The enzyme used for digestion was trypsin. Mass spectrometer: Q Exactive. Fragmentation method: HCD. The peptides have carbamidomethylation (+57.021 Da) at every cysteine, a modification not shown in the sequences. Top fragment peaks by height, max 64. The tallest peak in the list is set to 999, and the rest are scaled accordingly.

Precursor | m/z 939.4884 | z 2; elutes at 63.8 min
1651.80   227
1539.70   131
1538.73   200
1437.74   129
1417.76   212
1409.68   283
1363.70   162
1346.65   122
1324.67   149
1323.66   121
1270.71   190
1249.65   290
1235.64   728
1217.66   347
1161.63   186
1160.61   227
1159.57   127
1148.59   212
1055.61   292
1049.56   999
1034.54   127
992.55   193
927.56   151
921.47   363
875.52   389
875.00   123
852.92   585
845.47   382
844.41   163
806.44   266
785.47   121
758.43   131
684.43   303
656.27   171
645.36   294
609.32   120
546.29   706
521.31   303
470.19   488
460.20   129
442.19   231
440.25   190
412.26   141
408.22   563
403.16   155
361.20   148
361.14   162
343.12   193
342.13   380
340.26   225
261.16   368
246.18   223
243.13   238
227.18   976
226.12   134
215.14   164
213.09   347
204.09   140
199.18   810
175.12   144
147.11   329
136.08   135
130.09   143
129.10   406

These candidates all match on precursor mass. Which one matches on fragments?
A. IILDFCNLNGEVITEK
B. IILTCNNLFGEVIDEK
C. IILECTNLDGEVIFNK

C: IILECTNLDGEVIFNK. Match counts for b and y ions: 5 for A, 6 for B and 14 for C.

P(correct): 99%
Interpreted peaks: 129.10 y1-H2O; 130.09 y1-NH3; 147.11 y1; 199.18 a2; 227.18 b2; 261.16 y2; 340.26 b3; 403.16 int(LEC); 408.22 y3; 521.31 y4; 806.44 y7; 921.47 y8; 1034.54 y9; 1148.59 y10; 1249.65 y11; 1409.68 y12; 1538.73 y13; 1651.80 y14